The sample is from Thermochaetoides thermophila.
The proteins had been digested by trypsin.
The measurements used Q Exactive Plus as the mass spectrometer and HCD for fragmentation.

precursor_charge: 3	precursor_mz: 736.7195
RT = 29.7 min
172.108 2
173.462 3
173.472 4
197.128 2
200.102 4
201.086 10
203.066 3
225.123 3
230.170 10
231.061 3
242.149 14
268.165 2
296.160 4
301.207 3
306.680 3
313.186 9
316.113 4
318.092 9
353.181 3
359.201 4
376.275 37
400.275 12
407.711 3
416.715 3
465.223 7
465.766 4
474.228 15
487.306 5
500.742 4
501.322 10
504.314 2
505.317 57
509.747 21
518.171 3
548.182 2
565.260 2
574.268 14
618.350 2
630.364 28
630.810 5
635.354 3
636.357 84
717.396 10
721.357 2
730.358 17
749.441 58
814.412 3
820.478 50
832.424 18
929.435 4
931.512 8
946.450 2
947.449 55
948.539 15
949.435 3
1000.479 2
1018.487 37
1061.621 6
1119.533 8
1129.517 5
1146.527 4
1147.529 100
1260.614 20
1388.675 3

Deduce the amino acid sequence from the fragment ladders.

The precursor has m/z 736.7195 and charge 3+, which gives a neutral mass of 2207.137 Da.

y series, read from the C-terminus, starting from water plus a proton (19.018):
y1 376.275: +357.257 = K(+229.16)
y2 505.317: +129.042 = E
y3 636.357: +131.040 = M
y4 749.441: +113.084 = L/I
y5 820.478: +71.037 = A
y6 948.539: +128.061 = Q
y7 1061.621: +113.082 = L/I
Between the last y ion and the whole peptide (MH+): 1146.52 = a gap (residues unknown)

b series, N-terminal residue first, counted from a proton (1.007):
b1 301.207: +300.200 = A with the terminal +229.16
b2 400.275: +99.068 = V
b3 501.322: +101.047 = T
b4 630.364: +129.042 = E
b5 717.396: +87.032 = S
b6 832.424: +115.028 = D
b7 947.449: +115.025 = D
b8 1018.487: +71.038 = A
b9 1147.529: +129.042 = E
b10 1260.614: +113.085 = L/I
b11 1388.675: +128.061 = Q

Assigned peptide (+229.16)-AVTESDDAELQALMEK(+229.16), theoretical mass 2207.140 Da. The steps do not tell L from I, so the letters chosen there are not shown by the ladders.

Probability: 99%
Ion assignments: 172.11 internal QA-CO; 200.10 internal QA; 201.09 internal AE; 203.07 internal SD; 230.17 whole tag; 231.06 internal DD; 242.15 internal LQ; 301.21 b1; 313.19 internal LQA; 316.11 internal DAE; 318.09 internal SDD; 376.28 y1; 400.28 b2; 465.77 y6-H2O 2+; 487.31 y2-H2O; 501.32 b3; 505.32 y2; 618.35 y3-H2O; 630.36 b4; 636.36 y3; 717.40 b5; 749.44 y4; 814.41 b6-H2O; 820.48 y5; 832.42 b6; 929.44 b7-H2O; 931.51 y6-NH3; 947.45 b7; 948.54 y6; 1000.48 b8-H2O; 1018.49 b8; 1061.62 y7; 1119.53 a9; 1129.52 b9-H2O; 1147.53 b9; 1260.61 b10; 1388.68 b11